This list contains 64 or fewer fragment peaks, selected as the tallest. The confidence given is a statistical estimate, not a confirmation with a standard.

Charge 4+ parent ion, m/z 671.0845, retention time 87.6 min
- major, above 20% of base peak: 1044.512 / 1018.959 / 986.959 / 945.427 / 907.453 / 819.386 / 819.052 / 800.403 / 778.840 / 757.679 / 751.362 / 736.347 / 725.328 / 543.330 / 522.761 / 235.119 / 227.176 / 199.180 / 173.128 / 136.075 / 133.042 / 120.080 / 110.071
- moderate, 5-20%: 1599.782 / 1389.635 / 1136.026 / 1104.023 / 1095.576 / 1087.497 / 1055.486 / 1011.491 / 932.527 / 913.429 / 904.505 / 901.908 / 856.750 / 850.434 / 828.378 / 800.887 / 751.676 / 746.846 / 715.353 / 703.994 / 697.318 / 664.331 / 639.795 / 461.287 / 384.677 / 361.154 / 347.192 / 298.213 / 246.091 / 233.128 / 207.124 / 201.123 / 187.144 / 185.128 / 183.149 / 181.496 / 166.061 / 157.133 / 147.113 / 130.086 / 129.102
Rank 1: LLALPHFSFVYDSM[+15.9949]HGVSGPYAEK
Confidence: 0.99
Could also be: n/a
PTMs: oxidation on M14
Elemental formula: C125H181N29O35S
Monoisotopic mass: 2680.2996 Da
Bonds covered: 18 of 23
Source protein: phosphoglucomutase (alpha-D-glucose-1,6-bisphosphate-dependent) (GPM1, S8GGT0)
Organism: Toxoplasma gondii
Observed mass: 2680.309 Da
Marked peaks: y1 at 147.113; y3 at 347.192; y6 at 664.331; y7 at 751.362; y8 at 850.434; y9 at 907.453; y10 at 1044.512; y10^2 at 522.761; y12^2 at 639.795; y14^2 at 778.840; y15^2 at 828.378; y16^2 at 901.908; y17^2 at 945.427; y18^2 at 1018.959; y19^2 at 1087.497; y19^3 at 725.328; y20^2 at 1136.026; y20^3 at 757.679; y22^3 at 819.052; y23^3 at 856.750; b2 at 227.176; b3 at 298.213; y1-H2O at 129.102; y1-NH3 at 130.086; y14-CH4SO^2 at 746.846; y17-CH4SO^2 at 913.429; y18-CH4SO^2 at 986.959; y19-CH4SO^2 at 1055.486; y20-CH4SO^2 at 1104.023; a2 at 199.180; int. LA-CO at 157.133; int. LA at 185.128; int. PH-CO at 207.124; int. PH at 235.119; int. PHFSFV at 715.353; imm H at 110.071; imm F at 120.080; imm Y at 136.075; y22^3 M+1 at 819.386

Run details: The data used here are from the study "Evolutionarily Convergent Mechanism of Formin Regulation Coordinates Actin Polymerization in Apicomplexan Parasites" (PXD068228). The biological source of the sample is Toxoplasma gondii ME49. Experimental condition: strain: ME49; extract: in-gel tryptic digest. The digest was prepared with trypsin. Measured on Orbitrap Eclipse.